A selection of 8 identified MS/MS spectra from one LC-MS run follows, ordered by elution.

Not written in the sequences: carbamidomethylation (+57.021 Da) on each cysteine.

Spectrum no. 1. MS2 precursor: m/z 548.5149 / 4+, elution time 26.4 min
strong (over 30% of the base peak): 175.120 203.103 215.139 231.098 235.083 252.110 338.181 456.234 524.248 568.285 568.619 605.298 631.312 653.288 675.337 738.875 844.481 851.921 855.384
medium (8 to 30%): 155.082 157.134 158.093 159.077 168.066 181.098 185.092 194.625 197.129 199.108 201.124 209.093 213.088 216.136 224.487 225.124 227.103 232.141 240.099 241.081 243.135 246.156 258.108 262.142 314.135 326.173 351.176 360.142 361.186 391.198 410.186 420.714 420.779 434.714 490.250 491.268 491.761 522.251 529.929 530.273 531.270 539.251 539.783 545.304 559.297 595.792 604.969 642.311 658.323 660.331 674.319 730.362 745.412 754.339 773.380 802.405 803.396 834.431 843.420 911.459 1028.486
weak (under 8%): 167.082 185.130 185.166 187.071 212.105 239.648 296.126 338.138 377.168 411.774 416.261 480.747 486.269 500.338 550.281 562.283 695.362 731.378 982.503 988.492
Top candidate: TEEQPESKAETAVDSAEGRR as its M+1 isotope
Conf.: firm, 99%
Could also be: none found
Modifications: none
Residues the ladder does not order: T1-E2, A12-D14, S15-E17, G18-R19
Matched peaks:
175.120,y1
194.625,y3^2+
338.181,y6^2+
480.747,y9^2+
531.270,y10^2+
595.792,y11^2+
631.312,y12^2+
695.362,y13^2+
738.875,y14^2+
803.396,y15^2+
851.921,y16^2+
568.285,y16^3+
231.098,b2
360.142,b3
158.093,y1-17
658.323,y6-17
730.362,y14-17^2+
213.088,b2-18
203.103,a2
240.099,int(AEG-18)
258.108,int(AEG)
296.126,int(PES-18)
314.135,int(PES)
642.311,int(PESKAE)
568.619,y16^3+ 13C

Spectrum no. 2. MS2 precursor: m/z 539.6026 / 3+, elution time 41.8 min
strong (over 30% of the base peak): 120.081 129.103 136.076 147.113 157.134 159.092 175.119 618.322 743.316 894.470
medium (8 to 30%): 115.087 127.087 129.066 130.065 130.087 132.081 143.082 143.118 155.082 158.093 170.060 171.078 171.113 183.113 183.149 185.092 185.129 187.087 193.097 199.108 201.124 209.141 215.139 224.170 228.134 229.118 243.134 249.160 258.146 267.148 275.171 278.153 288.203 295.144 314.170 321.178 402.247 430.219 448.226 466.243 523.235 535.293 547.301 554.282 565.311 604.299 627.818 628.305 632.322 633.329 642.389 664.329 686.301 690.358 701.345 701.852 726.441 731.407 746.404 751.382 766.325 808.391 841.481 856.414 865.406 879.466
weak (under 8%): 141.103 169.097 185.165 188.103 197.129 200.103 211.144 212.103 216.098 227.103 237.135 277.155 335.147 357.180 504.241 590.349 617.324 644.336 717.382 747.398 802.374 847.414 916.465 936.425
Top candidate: GGHTLVWGGSESGLMK as its M+1 isotope
Conf.: firm, 99%
Could also be: none found
Modifications: none
Protein: Cytokinin riboside 5'-monophosphate phosphoribohydrolase (OGH68_25930, A0ABY6IC32)
Residues: 30-45
Residues the ladder does not order: G1-T4, G9-S10, S12-L14
Matched peaks:
147.113,y1
278.153,y2
535.293,y5
664.329,y6
808.391,y8
865.406,y9
632.322,y12^2+
466.243,b5
565.311,b6
751.382,b7
129.103,y1-18
130.087,y1-17
335.147,b4-18
448.226,b5-18
547.301,b6-18
847.414,b9-18
258.146,int(SGL)
159.092,Imm-W

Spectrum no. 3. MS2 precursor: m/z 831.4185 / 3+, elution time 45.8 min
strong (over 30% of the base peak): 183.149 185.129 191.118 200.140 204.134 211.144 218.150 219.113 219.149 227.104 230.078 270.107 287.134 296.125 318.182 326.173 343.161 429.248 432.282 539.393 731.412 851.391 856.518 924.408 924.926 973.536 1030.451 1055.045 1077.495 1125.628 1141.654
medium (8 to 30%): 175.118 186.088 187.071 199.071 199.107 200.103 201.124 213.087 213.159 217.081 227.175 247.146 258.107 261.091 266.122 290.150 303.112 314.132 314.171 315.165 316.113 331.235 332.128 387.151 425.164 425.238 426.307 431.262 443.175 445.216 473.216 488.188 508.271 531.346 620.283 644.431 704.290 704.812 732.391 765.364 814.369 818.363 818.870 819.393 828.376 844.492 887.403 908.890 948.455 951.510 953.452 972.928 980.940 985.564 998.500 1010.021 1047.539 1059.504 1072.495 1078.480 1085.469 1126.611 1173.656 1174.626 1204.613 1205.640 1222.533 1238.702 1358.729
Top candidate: TGQWFEHQAHQGVEPDIVTLAK as its M+1 isotope
Conf.: firm, 99%
Could also be: none found
Modifications: none
Residues the ladder does not order: T1-Q3, E6-A9, G12-V13, P15-D16, A21-K22
Matched peaks:
218.150,y2
331.235,y3
432.282,y4
531.346,y5
644.431,y6
856.518,y8
985.564,y9
1141.654,y11
1010.021,y18^2+
287.134,b3
473.216,b4
620.283,b5
1085.469,b9
1222.533,b10
818.363,b14^2+
924.408,b16^2+
980.940,b17^2+
200.140,y2-18
201.124,y2-17
270.107,b3-17
1072.495,b19-17^2+
445.216,a4
326.173,int(VEP)
425.238,int(PDIV)
818.870,b14^2+ 13C

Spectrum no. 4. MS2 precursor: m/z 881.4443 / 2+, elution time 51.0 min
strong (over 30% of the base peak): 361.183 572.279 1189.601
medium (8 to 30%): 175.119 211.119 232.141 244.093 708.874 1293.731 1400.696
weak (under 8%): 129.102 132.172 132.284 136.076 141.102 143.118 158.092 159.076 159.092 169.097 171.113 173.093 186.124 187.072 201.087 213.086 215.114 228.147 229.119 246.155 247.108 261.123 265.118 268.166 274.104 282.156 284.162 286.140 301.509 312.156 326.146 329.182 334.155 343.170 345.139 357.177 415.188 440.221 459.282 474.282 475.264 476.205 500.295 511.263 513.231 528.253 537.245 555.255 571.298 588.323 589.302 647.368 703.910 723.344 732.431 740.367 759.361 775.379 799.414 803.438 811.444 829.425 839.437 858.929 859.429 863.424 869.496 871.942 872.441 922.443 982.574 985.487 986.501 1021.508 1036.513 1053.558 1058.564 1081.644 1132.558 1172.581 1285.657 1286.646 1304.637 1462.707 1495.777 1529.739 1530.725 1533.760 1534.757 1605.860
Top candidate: ARATGDPAVFWLDEGR as its M+1 isotope
Conf.: firm, 99%
Could also be: none found
Modifications: none
Residues the ladder does not order: A1-R2, T4-G5, P7-A8
Matched peaks:
175.119,y1
232.141,y2
361.183,y3
476.205,y4
589.302,y5
775.379,y6
922.443,y7
1021.508,y8
511.263,y8^2+
1189.601,y10
1304.637,y11
1462.707,y13
1533.760,y14
228.147,b2
572.279,b6
740.367,b8
839.437,b9
986.501,b10
1172.581,b11
1285.657,b12
1400.696,b13
1529.739,b14
158.092,y1-17
215.114,y2-17
343.170,y3-18
211.119,b2-17
282.156,b3-17
440.221,b5-17
555.255,b6-17
723.344,b8-17
811.444,a9
871.942,prec-18^2+
872.441,prec-17^2+
141.102,int(PA-28)
143.118,int(AV-28)
159.076,int(TG)
169.097,int(PA)
171.113,int(AV)
173.093,int(AT)
187.072,int(EG)
213.086,int(DP)
229.119,int(LD)
268.166,int(PAV)
274.104,int(TGD)
334.155,int(FW)
345.139,int(ATGD)
159.092,Imm-W
1534.757,y14 13C

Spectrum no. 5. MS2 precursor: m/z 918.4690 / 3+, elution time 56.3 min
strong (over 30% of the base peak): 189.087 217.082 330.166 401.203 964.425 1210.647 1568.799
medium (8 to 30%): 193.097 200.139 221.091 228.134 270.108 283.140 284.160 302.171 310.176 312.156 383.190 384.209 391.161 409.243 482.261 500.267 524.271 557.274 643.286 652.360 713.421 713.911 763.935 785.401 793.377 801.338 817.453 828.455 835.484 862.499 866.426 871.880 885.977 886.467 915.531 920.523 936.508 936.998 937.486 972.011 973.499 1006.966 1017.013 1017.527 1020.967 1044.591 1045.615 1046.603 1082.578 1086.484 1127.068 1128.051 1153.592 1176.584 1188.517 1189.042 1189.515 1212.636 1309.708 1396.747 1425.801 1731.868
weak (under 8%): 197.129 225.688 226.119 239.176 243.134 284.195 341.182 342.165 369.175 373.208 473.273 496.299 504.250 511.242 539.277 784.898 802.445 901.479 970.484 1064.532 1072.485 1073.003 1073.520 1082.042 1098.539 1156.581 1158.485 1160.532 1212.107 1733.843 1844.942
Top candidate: SELAVGYSTLYGDSVGAYGPIKDVYK as its M+1 isotope
Conf.: firm, 99%
Could also be: none found
Modifications: none
Protein: Glutamine-dependent NAD(+) synthetase (nadE, A0ABY6I461)
Residues: 436-461
Residues the ladder does not order: S1-E2, G12-D13, G16-A17, Y18-G19, P20-I21, Y25-K26
Matched peaks:
310.176,y2
409.243,y3
524.271,y4
652.360,y5
862.499,y7
1082.578,y9
1210.647,y11
1309.708,y12
1396.747,y13
1568.799,y15
784.898,y15^2+
1731.868,y16
866.426,y16^2+
1844.942,y17
973.499,y18^2+
1017.013,y19^2+
1098.539,y20^2+
1127.068,y21^2+
1176.584,y22^2+
1212.107,y23^2+
217.082,b2
330.166,b3
401.203,b4
500.267,b5
312.156,b3-18
383.190,b4-18
482.261,b5-18
539.277,b6-18
189.087,a2
302.171,a3
373.208,a4
193.097,int(GY-28)
221.091,int(GY)
228.134,int(AVG)
243.134,int(EL)
284.195,int(LAV)
785.401,y15^2+ 13C

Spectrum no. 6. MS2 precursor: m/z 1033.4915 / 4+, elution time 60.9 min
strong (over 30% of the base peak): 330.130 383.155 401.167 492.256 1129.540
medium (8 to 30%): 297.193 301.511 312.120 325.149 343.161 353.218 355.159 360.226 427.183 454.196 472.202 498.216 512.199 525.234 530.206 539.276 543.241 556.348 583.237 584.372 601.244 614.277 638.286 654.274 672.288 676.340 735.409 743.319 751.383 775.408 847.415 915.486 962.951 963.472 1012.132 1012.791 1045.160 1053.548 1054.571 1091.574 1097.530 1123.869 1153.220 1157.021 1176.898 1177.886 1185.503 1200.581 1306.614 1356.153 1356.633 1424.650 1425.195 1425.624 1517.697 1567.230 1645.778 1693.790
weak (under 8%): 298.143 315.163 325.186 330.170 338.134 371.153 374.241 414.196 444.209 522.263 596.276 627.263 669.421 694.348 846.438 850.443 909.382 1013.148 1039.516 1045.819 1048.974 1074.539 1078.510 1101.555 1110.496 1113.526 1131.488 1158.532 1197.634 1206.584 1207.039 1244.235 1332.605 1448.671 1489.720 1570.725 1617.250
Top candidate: EAAEEAAAPGVVGEHVSLVSEGDRVVTHFFECQEPGYR as its M+2 isotope
Conf.: good, 90%
Could also be: none found
Modifications: only the fixed ones
Residues the ladder does not order: E1-E4, P9-V11, G13-E14, S17-V19, G22-D23, R24-F29, F30-E31, C32-E34, P35-R38
Matched peaks:
492.256,y4
909.382,y7
1185.503,y9
962.951,y15^2+
1048.974,y17^2+
1113.526,y18^2+
1157.021,y19^2+
1306.614,y22^2+
1356.153,y23^2+
1424.650,y24^2+
1012.132,y26^3+
1567.230,y27^2+
1045.160,y27^3+
1693.790,y30^2+
1129.540,y30^3+
1153.220,y31^3+
1176.898,y32^3+
1200.581,y33^3+
401.167,b4
530.206,b5
601.244,b6
672.288,b7
743.319,b8
1517.697,b16
383.155,b4-18
512.199,b5-18
583.237,b6-18
654.274,b7-18
1489.720,a16
312.120,int(AEE-18)
325.186,int(APGV)
330.130,int(AEE)
343.161,int(EAAA)
353.218,int(PGVV)
355.159,int(QEP)
539.276,int(PGVVGE)

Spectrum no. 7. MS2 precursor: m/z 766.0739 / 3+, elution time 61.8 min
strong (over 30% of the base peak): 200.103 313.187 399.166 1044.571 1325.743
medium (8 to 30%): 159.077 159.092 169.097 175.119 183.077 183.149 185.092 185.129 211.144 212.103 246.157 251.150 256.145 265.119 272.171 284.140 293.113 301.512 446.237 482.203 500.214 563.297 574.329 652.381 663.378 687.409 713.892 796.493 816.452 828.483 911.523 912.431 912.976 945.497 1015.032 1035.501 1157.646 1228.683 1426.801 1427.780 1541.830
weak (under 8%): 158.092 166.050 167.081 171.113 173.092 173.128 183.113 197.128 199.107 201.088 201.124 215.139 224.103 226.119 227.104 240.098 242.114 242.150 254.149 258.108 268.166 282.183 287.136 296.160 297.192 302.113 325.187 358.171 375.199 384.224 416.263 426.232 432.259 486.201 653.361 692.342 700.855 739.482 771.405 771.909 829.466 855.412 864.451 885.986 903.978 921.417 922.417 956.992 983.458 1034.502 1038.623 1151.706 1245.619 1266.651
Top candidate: AQLASPWDTPAIVEELKAEAR as its M+1 isotope
Conf.: firm, 99%
Could also be: none found
Modifications: none
Protein: Acyl-CoA dehydrogenase family protein (OGH68_07165, A0ABY6I697)
Residues: 36-56
Residues the ladder does not order: A1-Q2
Matched peaks:
175.119,y1
246.157,y2
375.199,y3
446.237,y4
574.329,y5
687.409,y6
816.452,y7
945.497,y8
1044.571,y9
1157.646,y10
1228.683,y11
1325.743,y12
663.378,y12^2+
1426.801,y13
713.892,y13^2+
1541.830,y14
771.405,y14^2+
864.451,y15^2+
912.976,y16^2+
200.103,b2
313.187,b3
384.224,b4
158.092,y1-17
358.171,y3-17
903.978,y16-18^2+
183.077,b2-17
296.160,b3-17
159.077,int(AS)
167.081,int(SP-18)
169.097,int(PA)
171.113,int(TP-28)
173.092,int(AE-28)
185.092,int(SP)
185.129,int(LA)
199.107,int(TP)
201.088,int(AE)
242.150,int(QL)
256.145,int(PW-28)
282.183,int(PAI)
284.140,int(PW)
302.113,int(WD)
399.166,int(PWD)
486.201,int(SPWD)
500.214,int(PWDT)
159.092,Imm-W
771.909,y14^2+ 13C

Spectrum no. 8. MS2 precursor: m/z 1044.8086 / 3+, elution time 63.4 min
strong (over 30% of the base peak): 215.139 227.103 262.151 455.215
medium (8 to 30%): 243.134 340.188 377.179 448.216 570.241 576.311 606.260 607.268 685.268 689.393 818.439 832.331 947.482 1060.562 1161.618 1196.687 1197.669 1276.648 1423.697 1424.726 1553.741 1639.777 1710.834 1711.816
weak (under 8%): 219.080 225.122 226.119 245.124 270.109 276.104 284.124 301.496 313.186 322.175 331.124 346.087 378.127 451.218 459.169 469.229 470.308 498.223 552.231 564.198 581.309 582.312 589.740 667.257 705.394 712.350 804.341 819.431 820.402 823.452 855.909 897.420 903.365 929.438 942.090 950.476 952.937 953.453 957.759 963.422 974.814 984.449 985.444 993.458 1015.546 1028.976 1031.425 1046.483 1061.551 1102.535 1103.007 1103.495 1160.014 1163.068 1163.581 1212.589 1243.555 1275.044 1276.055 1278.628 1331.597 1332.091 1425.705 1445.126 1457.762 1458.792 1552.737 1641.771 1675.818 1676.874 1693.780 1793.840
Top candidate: ELPELDDDFAQM[Oxidation]ASEFDTLEELKADSR as its M+2 isotope
Conf.: firm, 99%
Could also be: none found
Modifications: oxidation on M12
Protein: Trigger factor (tig, A0ABY6I559)
Residues: 241-267
Residues the ladder does not order: E1-L2, D8-F9, S26-R27
Matched peaks:
262.151,y2
377.179,y3
448.216,y4
576.311,y5
689.393,y6
818.439,y7
947.482,y8
1060.562,y9
1161.618,y10
581.309,y10^2+
1276.648,y11
1423.697,y12
712.350,y12^2+
1552.737,y13
1639.777,y14
820.402,y14^2+
1710.834,y15
855.909,y15^2+
929.438,y16^2+
993.458,y17^2+
1028.976,y18^2+
1160.014,y20^2+
1275.044,y22^2+
1331.597,y23^2+
243.134,b2
340.188,b3
469.229,b4
582.312,b5
245.124,y2-17
1693.780,y15-17
984.449,y17-18^2+
225.122,b2-18
322.175,b3-18
451.218,b4-18
215.139,a2
219.080,int(M[Oxidation]A)
227.103,int(PE)
276.104,int(QM[Oxidation])
346.087,int(DDD)
378.127,int(DDF)
455.215,int(PELD)
459.169,int(LDDD)
570.241,int(PELDD)
685.268,int(PELDDD)
1332.091,y23^2+ 13C
1553.741,y13 13C

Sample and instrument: This sample is of Streptomyces peucetius subsp. caesius origin. Protease: trypsin. Fragmentation: HCD; instrument: Q Exactive HF.